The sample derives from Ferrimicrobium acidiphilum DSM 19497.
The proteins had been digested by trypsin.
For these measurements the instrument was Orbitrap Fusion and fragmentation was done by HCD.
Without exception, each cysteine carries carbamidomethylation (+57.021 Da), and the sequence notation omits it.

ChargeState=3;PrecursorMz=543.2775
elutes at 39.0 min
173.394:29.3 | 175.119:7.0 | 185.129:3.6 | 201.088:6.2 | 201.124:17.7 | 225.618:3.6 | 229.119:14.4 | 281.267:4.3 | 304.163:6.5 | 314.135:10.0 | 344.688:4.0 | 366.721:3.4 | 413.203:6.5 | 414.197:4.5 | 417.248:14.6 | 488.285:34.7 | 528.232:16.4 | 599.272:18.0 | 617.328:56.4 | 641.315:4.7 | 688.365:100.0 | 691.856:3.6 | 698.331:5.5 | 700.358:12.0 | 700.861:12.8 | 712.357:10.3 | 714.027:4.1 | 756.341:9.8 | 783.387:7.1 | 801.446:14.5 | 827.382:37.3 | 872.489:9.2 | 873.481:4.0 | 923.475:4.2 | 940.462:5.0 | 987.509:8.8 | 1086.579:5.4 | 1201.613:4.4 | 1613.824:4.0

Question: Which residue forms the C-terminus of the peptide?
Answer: Arginine, written R.

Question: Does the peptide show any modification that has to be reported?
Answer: No.

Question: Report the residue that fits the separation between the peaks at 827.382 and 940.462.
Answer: Delta = 113.080; match: leucine or isoleucine (L/I) (residue mass 113.084).

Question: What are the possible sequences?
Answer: VEPTDVDAIAEAIER
Match probability: 0.99

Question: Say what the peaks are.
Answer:
- 175.119: y1
- 304.163: y2
- 417.248: y3
- 488.285: y4
- 617.328: y5
- 688.365: y6
- 344.688: y6++
- 801.446: y7
- 872.489: y8
- 987.509: y9
- 1086.579: y10
- 1201.613: y11
- 700.358: y13++
- 229.119: b2
- 641.315: b6
- 756.341: b7
- 827.382: b8
- 940.462: b9
- 691.856: y13-NH3++
- 201.124: a2
- 185.129: AI internal
- 201.088: AE internal
- 314.135: PTD internal
- 413.203: PTDV internal
- 528.232: PTDVD internal
- 599.272: PTDVDA internal
- 700.861: y13++ isotope